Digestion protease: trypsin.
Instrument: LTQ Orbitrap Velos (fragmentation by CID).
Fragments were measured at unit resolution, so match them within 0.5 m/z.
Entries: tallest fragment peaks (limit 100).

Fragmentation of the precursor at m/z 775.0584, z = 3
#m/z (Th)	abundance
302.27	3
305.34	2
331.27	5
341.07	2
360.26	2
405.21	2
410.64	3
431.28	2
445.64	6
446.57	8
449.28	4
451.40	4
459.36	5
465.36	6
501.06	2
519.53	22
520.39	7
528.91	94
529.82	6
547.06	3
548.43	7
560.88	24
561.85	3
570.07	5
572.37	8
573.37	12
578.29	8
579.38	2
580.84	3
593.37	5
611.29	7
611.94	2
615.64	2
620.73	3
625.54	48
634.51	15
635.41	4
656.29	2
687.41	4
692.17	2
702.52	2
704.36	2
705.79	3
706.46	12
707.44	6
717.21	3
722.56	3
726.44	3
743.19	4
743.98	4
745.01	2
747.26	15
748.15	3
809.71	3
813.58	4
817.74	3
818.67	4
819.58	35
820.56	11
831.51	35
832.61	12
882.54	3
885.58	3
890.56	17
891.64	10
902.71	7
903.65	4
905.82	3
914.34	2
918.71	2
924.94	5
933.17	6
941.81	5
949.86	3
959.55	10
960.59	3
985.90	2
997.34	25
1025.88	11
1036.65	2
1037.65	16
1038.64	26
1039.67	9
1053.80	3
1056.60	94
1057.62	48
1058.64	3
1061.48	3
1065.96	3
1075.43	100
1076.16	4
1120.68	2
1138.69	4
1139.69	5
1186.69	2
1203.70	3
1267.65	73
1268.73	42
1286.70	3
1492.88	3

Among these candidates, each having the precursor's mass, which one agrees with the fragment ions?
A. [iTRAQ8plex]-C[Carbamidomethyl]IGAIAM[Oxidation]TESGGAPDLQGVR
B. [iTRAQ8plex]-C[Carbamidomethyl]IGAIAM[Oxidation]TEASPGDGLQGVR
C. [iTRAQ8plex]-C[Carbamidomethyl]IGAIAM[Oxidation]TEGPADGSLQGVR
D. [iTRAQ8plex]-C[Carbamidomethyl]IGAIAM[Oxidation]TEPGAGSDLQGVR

Candidate D: [iTRAQ8plex]-C[Carbamidomethyl]IGAIAM[Oxidation]TEPGAGSDLQGVR. The matched b and y ions number 19 for A, 21 for B, 22 for C and 24 for D.

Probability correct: 99%
What each peak is: 331.27 y3; 459.36 y4; 572.37 y5; 687.41 y6; 831.51 y8; 959.55 y10; 1056.60 y11; 528.91 y11++; 593.37 y12++; 1286.70 y13; 465.36 b1; 578.29 b2; 706.46 b4; 890.56 b6; 1037.65 b7; 519.53 b7++; 1138.69 b8; 1267.65 b9; 634.51 b9++; 1492.88 b12; 747.26 b12++; 997.34 b17++; 1025.88 b18++; 1075.43 b19++; 1038.64 y11-H2O; 1120.68 b8-H2O; 579.38 b2 isotope; 707.44 b4 isotope; 832.61 y8 isotope; 891.64 b6 isotope; 960.59 y10 isotope; 1039.67 y11-H2O isotope; 1057.62 y11 isotope; 1268.73 b9 isotope